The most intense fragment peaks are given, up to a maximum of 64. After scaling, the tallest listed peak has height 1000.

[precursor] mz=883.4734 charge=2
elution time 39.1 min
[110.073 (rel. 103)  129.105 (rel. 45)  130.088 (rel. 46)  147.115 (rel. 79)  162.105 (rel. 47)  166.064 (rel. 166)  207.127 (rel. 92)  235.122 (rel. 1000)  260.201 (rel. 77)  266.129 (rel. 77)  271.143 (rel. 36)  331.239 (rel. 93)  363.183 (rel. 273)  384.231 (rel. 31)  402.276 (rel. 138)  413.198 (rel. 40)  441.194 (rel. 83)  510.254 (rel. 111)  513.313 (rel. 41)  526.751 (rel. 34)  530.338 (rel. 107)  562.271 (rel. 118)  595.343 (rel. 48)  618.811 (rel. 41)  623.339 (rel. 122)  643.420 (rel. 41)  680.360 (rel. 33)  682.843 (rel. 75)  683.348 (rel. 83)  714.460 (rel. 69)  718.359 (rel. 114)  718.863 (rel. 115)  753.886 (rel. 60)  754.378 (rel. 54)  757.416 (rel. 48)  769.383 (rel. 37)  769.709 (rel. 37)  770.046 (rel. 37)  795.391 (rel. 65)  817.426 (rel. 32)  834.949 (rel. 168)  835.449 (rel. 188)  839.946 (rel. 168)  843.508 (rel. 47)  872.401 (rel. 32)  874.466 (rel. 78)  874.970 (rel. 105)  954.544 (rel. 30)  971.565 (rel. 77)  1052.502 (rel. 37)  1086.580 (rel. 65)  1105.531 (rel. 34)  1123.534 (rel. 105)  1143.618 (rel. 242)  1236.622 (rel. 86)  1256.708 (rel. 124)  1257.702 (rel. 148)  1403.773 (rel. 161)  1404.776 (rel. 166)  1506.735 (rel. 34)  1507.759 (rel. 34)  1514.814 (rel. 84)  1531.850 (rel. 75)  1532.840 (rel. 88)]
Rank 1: PHQFLGDQEAIQAAIK (prob. 99%)
Mods: none
Monoisotopic mass: 1764.9159 Da
Precursor error: +9.3 ppm
Intensity explained: 84%
Backbone bonds with an ion: 15 of 15
Protein match: Bisphosphoglycerate mutase (BPGM, P07738)
Residues: 231-246
Precursor neutral mass: 1764.932 Da
Order not fixed by the main ion series: none
Annotation: 110.073 imm H, 129.105 y1-H2O, 130.088 y1-NH3, 147.115 y1, 207.127 a2, 235.122 b2, 260.201 y2, 266.129 internal-HQ, 271.143 internal-QAA, 331.239 y3, 363.183 b3, 384.231 internal-AIQA, 402.276 y4, 413.198 internal-HQF, 510.254 b4, 513.313 y5-NH3, 526.751 b9²⁺, 530.338 y5, 562.271 b10²⁺, 595.343 a5, 618.811 b11²⁺, 623.339 b5, 643.420 y6, 680.360 b6, 682.843 b12²⁺, 683.348 b12²⁺ isotope, 714.460 y7, 718.359 b13²⁺, 718.863 b13²⁺ isotope, 753.886 b14²⁺, 757.416 y14-H2O²⁺, 795.391 b7, 834.949 y15²⁺, 835.449 y15²⁺ isotope, 843.508 y8, 874.466 parent-H2O²⁺, 874.970 parent-NH3²⁺, 954.544 y9-NH3, 971.565 y9, 1052.502 b9, 1105.531 b10-H2O, 1123.534 b10, 1143.618 y11, 1236.622 b11, 1256.708 y12, 1257.702 y12 isotope, 1403.773 y13, 1404.776 y13 isotope, 1514.814 y14-NH3

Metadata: The sample analysed here came from Homo sapiens. The peptide ions were fragmented by HCD.